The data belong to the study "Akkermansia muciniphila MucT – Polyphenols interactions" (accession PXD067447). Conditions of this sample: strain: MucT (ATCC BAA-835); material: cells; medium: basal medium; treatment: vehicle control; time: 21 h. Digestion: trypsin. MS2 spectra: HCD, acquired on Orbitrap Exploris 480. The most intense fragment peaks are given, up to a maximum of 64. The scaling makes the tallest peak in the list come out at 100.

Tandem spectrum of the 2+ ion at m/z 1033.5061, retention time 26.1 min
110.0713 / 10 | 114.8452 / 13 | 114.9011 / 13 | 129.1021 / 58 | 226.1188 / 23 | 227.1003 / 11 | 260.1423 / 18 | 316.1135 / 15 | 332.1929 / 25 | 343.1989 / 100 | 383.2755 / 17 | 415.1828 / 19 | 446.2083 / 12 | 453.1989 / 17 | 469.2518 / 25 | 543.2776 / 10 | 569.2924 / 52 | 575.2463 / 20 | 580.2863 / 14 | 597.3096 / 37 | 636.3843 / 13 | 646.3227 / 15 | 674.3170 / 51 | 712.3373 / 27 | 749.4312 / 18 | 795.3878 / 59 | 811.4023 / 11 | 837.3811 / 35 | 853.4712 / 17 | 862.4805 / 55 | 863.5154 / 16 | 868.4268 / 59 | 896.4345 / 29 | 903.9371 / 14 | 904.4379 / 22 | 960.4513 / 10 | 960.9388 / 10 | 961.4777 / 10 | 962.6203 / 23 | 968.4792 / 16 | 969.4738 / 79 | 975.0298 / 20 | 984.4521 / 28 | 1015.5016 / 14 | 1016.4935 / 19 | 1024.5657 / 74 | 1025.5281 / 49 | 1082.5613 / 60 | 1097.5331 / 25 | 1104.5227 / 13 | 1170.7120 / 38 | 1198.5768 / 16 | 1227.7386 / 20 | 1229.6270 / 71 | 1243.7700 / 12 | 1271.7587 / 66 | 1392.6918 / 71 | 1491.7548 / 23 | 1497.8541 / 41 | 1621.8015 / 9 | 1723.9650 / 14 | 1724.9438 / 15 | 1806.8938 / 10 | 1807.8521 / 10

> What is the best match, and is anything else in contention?
  MKGEEVYFLTGVDQHGQK (prob. 99%)

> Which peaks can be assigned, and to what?
- y(3)+, 332.19
- y(4)+, 469.25
- y(5)+, 597.31
- y(6)+, 712.34
- y(7)+, 811.40
- y(8)+, 868.43
- y(9)+, 969.47
- y(10)+, 1082.56
- y(11)+, 1229.63
- y(12)+, 1392.69
- y(13)+, 1491.75
- y(16)++, 903.94
- b(2)+, 260.14
- b(4)+, 446.21
- b(5)+, 575.25
- b(6)+, 674.32
- b(7)+, 837.38
- b(8)+, 984.45
- b(9)+, 1097.53
- b(10)+, 1198.58
- b(17)++, 960.45
- y(1)-H2O+, 129.10
- y(5)-NH3+, 580.29
- a(6)+, 646.32
- int(GEE), 316.11
- int(GEEV), 415.18
- immonium H, 110.07
- y(16)++ M+1, 904.44
Probably mixed in: LLRPANVVVAHTPEPEPQV (2+, m/z 1033.57): y(3)+ 343.20, b(3)+ 383.28, y(5)+ 569.29, y(7)+ 795.39, y(8)+ 896.43, b(9)+ 962.62, b(11)+ 1170.71, b(12)+ 1271.76, b(14)+ 1497.85